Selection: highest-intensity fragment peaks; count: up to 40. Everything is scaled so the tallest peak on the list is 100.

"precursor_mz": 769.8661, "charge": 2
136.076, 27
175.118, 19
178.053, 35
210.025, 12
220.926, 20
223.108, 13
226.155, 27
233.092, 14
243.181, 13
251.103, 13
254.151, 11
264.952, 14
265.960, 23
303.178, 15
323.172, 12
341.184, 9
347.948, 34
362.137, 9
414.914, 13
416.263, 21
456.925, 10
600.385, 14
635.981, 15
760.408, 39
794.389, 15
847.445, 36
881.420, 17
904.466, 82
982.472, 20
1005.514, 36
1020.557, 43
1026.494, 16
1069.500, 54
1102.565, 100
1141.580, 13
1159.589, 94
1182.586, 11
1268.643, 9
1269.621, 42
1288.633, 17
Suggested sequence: YSEGPTGSC[Carbamidomethyl]ALLQR [high]
Modifications: carbamidomethylation on C9
Chemical formula: C64H103N19O23S
Calculated mass: 1537.7195 Da
Precursor error: -1.2 ppm
Explained intensity: 54%
Backbone bonds with an ion: 11 of 13
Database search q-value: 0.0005
Protein match: ATP-dependent RNA helicase DDX51 (Ddx51, Q6P9R1)
Protein positions: 366-379
Observed mass: 1537.718 Da
Assigned peaks: 1102.565 y10; 1159.589 y11; 904.466 y8; 760.408 y6; 1005.514 y9; 847.445 y7; 136.076 Y immonium; 416.263 y3; 175.118 y1; 1288.633 y12; 303.178 y2; 600.385 y5; 233.092 b2-H2O; 251.103 b2; 1141.580 y11-H2O; 223.108 a2; 362.137 b3-H2O

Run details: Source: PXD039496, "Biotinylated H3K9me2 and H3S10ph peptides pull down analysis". The sample was sourced from Mus musculus. Sample conditions: strain: EGFP-SSC cell line; material: spermatogonial stem cell lysate; treatment: H3S10ph peptide bait; time: 48 h differentiation co-culture; extract: biotin-streptavidin peptide pull-down, on-bead digest. Enzyme used for proteolysis: trypsin. Measured on Orbitrap Fusion Lumos. Where isotope peaks gave a fragment's charge, it was converted to its singly charged m/z.